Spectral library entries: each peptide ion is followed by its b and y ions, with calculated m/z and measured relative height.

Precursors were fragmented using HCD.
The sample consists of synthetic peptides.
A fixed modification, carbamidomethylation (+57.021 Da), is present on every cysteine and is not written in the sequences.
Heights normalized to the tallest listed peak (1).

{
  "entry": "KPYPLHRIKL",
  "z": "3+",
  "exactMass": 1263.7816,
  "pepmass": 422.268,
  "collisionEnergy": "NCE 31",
  "ms2": [[132.102, 0.19, "y1"], [226.155, 0.02, "b2"], [260.197, 0.05, "y2"], [333.724, 0.10, "y5²⁺"], [389.218, 0.07, "b3"], [390.266, 0.03, "y6²⁺"], [438.793, 0.59, "y7²⁺"], [520.324, 0.20, "y8²⁺"], [529.382, 0.10, "y4"], [568.851, 0.15, "y9²⁺"], [666.441, 0.33, "y5"], [779.525, 0.15, "y6"], [876.578, 1.00, "y7"], [1005.599, 0.03, "b8"], [1039.641, 0.06, "y8"]]
}

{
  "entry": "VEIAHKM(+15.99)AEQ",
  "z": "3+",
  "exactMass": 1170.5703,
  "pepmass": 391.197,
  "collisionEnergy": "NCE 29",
  "ms2": [[147.076, 1.00, "y1"], [229.118, 0.21, "b2"], [276.119, 0.12, "y2"], [380.176, 0.19, "y6²⁺"], [415.695, 0.23, "y7²⁺"], [448.737, 0.18, "b8²⁺"], [472.237, 0.10, "y8²⁺"], [513.258, 0.08, "b9²⁺"], [536.758, 0.21, "y9²⁺"], [622.286, 0.08, "y5"], [759.345, 0.17, "y6"], [830.383, 0.19, "y7"]]
}

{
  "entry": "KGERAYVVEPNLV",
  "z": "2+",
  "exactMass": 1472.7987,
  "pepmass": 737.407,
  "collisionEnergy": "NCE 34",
  "ms2": [[118.086, 0.02, "y1"], [186.124, 0.02, "b2"], [231.170, 0.09, "y2"], [315.166, 0.01, "b3"], [345.213, 0.02, "y3"], [353.188, 0.02, "b6²⁺"], [402.722, 0.09, "b7²⁺"], [442.266, 0.24, "y4"], [452.256, 0.12, "b8²⁺"], [471.267, 0.04, "b4"], [516.777, 0.20, "b9²⁺"], [542.305, 0.03, "b5"], [565.304, 0.16, "b10²⁺"], [622.325, 0.17, "b11²⁺"], [678.867, 0.06, "b12²⁺"], [705.368, 0.09, "b6"], [804.436, 0.24, "b7"], [903.505, 0.30, "b8"], [1032.547, 1.00, "b9"], [1243.643, 0.17, "b11"]]
}

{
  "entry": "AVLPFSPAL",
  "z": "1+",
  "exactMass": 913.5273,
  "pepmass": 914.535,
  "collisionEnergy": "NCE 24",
  "ms2": [[171.113, 0.01, "b2"], [203.139, 0.01, "y2"], [284.197, 0.03, "b3"], [300.192, 0.19, "y3"], [381.250, 0.03, "b4"], [387.224, 0.14, "y4"], [528.318, 0.04, "b5"], [534.292, 0.01, "y5"], [615.350, 0.46, "b6"], [631.345, 1.00, "y6"], [712.403, 0.02, "b7"], [744.429, 0.17, "y7"], [783.440, 0.05, "b8"], [843.497, 0.01, "y8"]]
}

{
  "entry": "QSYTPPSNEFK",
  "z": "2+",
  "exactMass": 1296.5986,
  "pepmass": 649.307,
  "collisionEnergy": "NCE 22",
  "ms2": [[147.113, 0.02, "y1"], [216.098, 0.13, "b2"], [294.181, 0.04, "y2"], [379.161, 0.09, "b3"], [409.706, 0.36, "y7²⁺"], [423.224, 0.01, "y3"], [460.230, 0.06, "y8²⁺"], [480.209, 0.20, "b4"], [537.267, 0.01, "y4"], [541.761, 0.01, "y9²⁺"], [577.262, 0.01, "b5"], [585.277, 0.01, "y10²⁺"], [624.299, 0.01, "y5"], [721.352, 0.09, "y6"], [761.346, 0.01, "b7"], [818.404, 1.00, "y7"], [875.389, 0.01, "b8"], [919.452, 0.15, "y8"], [1004.432, 0.01, "b9"], [1082.515, 0.13, "y9"], [1151.500, 0.01, "b10"], [1169.547, 0.03, "y10"]]
}

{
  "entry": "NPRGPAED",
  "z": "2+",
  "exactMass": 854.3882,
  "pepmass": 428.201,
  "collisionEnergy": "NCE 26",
  "ms2": [[134.045, 0.77, "y1"], [263.087, 0.15, "y2"], [297.161, 0.37, "b6²⁺"], [361.683, 0.42, "b7²⁺"], [368.204, 0.15, "b3"], [371.180, 0.39, "y7²⁺"], [425.226, 0.07, "b4"], [488.199, 0.06, "y5"], [593.315, 1.00, "b6"], [644.300, 0.05, "y6"], [722.358, 0.72, "b7"], [741.353, 0.20, "y7"]]
}

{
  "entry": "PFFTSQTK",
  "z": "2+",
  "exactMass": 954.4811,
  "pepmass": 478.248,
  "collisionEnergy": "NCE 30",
  "ms2": [[147.113, 0.14, "y1"], [245.128, 0.42, "b2"], [248.160, 0.09, "y2"], [376.219, 0.03, "y3"], [392.197, 0.06, "b3"], [463.251, 0.15, "y4"], [493.245, 0.04, "b4"], [564.299, 0.31, "y5"], [580.277, 0.02, "b5"], [711.367, 1.00, "y6"], [858.436, 0.58, "y7"]]
}

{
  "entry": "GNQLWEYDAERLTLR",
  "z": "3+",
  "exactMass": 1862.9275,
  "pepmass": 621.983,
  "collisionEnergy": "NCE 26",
  "ms2": [[172.072, 0.05, "b2"], [175.119, 0.01, "y1"], [288.203, 0.01, "y2"], [300.130, 0.19, "b3"], [413.214, 0.07, "b4"], [429.761, 0.04, "y7²⁺"], [487.275, 0.03, "y8²⁺"], [568.807, 0.11, "y9²⁺"], [599.294, 0.01, "b5"], [633.328, 0.31, "y10²⁺"], [726.367, 1.00, "y11²⁺"], [782.910, 0.47, "y12²⁺"], [846.939, 0.12, "y13²⁺"]]
}